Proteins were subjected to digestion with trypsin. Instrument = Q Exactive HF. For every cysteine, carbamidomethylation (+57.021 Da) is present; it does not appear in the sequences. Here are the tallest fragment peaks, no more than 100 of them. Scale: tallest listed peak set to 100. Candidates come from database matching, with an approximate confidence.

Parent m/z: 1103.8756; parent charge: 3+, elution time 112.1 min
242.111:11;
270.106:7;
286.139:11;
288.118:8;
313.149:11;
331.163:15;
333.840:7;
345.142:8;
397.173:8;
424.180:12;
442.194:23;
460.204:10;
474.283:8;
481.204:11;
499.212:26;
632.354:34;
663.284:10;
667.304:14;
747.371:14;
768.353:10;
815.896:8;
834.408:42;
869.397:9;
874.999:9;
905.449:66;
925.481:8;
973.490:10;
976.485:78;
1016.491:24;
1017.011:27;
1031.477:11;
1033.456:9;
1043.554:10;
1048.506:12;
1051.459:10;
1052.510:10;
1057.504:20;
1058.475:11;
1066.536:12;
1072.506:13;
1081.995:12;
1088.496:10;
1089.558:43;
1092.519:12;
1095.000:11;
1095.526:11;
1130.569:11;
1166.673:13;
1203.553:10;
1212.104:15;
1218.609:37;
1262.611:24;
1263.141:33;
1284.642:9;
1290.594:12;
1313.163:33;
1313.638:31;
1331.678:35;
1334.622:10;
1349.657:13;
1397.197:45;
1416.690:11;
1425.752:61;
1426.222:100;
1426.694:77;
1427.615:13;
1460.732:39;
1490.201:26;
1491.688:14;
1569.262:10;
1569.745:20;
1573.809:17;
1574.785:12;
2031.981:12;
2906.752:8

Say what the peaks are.
m/z 474.283: y3
m/z 632.354: y5
m/z 747.371: y6
m/z 834.408: y7
m/z 905.449: y8
m/z 976.485: y9
m/z 1089.558: y10
m/z 1218.609: y11
m/z 1331.678: y12
m/z 1460.732: y13
m/z 1573.809: y14
m/z 1130.569: y21^2+
m/z 1212.104: y22^2+
m/z 1262.611: y23^2+
m/z 1313.163: y24^2+
m/z 1397.197: y26^2+
m/z 1569.262: y30^2+
m/z 331.163: b4
m/z 460.204: b5
m/z 1416.690: y27-H2O^2+
m/z 313.149: b4-H2O
m/z 442.194: b5-H2O
m/z 499.212: b6-H2O
m/z 667.304: b8-H2O
m/z 768.353: b9-H2O
m/z 869.397: b10-H2O
m/z 270.106: internal-GTE-H2O
m/z 288.118: internal-GTE
m/z 345.142: internal-GTEG

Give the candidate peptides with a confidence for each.
ATGTEGPATTYEVSGADKIELELAASDSAWIR
Probability correct: 99%
Close rivals: none

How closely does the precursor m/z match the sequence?
Computed m/z 1103.8756, giving 0.0 ppm error.

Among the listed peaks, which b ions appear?
b4 and b5.

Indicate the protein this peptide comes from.
HTH cro/C1-type domain-containing protein (BATR1942_06255, A0ABM5LWZ9), residues 200 to 231.